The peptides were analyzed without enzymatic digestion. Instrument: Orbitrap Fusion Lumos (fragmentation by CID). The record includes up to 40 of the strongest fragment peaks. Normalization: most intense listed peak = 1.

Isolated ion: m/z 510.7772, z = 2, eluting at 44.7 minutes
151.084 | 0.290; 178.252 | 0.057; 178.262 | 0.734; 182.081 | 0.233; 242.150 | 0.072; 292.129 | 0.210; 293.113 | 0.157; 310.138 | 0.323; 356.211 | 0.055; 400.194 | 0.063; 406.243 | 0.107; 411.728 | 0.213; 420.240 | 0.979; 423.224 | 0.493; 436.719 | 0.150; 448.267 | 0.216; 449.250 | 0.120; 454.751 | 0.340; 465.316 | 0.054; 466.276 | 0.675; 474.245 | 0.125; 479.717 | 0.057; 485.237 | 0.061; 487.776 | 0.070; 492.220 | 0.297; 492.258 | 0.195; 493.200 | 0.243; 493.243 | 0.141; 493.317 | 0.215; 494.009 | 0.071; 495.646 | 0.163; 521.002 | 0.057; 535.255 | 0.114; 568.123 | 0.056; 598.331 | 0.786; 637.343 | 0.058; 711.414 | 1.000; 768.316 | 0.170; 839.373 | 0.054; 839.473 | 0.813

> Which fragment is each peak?
y1 at 182.081, y2 at 310.138, y3 at 423.224, b3 at 400.194, b5 at 598.331, b6 at 711.414, b6++ at 356.211, b7 at 839.473, b7++ at 420.240, y2-H2O at 292.129, y2-NH3 at 293.113, b7-NH3++ at 411.728, internal-IQ at 242.150

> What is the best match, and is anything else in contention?
1. NERVVIQY, 0.95

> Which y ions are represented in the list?
y1, y2 and y3.